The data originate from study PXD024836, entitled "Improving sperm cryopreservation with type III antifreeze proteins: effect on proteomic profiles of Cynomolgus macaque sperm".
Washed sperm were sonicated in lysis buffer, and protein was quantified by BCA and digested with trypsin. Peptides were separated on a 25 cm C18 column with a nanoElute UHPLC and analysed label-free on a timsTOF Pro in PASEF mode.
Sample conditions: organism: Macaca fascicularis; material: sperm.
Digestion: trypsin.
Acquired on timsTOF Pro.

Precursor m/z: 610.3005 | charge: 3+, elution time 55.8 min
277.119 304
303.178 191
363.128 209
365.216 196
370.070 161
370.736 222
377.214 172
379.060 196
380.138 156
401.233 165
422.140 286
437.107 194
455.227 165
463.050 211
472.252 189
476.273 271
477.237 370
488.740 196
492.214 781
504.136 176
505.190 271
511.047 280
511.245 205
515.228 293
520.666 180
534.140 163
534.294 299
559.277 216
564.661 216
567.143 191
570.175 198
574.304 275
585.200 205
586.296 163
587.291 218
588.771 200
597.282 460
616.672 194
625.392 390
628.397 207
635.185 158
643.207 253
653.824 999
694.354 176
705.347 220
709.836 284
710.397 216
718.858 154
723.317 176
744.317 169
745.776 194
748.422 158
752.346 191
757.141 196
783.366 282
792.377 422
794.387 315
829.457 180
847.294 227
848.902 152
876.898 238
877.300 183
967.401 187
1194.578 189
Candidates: {"FVFEIPLHEMNPNNK": "fairly high, 90%"}
PTMs: none
Molecular formula: C84H125N21O23S
Precursor error: -9.9 ppm
Explained intensity: 26%
Bond coverage: 5 of 14
Measured neutral mass: 1827.880 Da
Labelled peaks: 472.252 [y4] | 586.296 [y5] | 492.214 [y8^2] | 597.282 [y10^2] | 653.824 [y11^2] | 455.227 [y4-17] | 588.771 [y10-17^2] | 709.836 [y12-17^2] | 783.366 [y13-17^2] | 718.858 [b12-18^2] | 477.237 [internal PLHE]